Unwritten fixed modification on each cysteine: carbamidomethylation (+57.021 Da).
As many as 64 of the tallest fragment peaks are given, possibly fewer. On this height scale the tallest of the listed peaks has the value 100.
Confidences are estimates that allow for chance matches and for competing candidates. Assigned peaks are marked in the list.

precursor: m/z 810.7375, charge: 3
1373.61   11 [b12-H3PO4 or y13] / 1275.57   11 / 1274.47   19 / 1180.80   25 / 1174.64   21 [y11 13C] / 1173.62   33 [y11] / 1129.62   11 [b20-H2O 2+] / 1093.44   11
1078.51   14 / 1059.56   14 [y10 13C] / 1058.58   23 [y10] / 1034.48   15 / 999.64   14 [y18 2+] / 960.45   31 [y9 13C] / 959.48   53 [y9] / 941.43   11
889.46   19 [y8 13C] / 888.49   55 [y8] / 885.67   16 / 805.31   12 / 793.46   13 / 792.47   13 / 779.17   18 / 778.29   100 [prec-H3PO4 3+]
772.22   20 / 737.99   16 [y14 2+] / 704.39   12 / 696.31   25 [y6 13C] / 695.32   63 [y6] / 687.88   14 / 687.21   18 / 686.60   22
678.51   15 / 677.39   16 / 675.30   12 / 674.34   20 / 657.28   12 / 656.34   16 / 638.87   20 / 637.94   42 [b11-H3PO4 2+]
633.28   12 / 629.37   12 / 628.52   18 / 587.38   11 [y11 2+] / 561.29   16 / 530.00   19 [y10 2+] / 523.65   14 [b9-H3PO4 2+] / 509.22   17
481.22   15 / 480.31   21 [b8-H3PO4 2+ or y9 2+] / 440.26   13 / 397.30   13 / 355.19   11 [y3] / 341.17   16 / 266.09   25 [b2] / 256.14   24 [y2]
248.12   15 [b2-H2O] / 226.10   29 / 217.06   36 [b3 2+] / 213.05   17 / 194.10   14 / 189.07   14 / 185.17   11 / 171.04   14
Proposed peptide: K[+8.0142]ES[+79.9663]K[+8.0142]EEETSIDVAGK[+8.0142]PNEVTK[+8.0142], 0.75; or K[+8.0142]ESK[+8.0142]EEETS[+79.9663]IDVAGK[+8.0142]PNEVTK[+8.0142], 0.20
Same sequence; the site is what is uncertain.
Taxon: Homo sapiens

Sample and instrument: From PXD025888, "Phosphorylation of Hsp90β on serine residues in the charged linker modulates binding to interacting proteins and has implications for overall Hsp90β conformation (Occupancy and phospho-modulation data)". Organism(s): Homo sapiens. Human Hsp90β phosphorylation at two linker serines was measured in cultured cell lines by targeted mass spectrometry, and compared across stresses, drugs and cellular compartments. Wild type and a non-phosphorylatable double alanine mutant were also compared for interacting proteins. Measurements were performed with Orbitrap Fusion as the instrument. Fragments were measured at unit resolution, so match them within 0.5 m/z.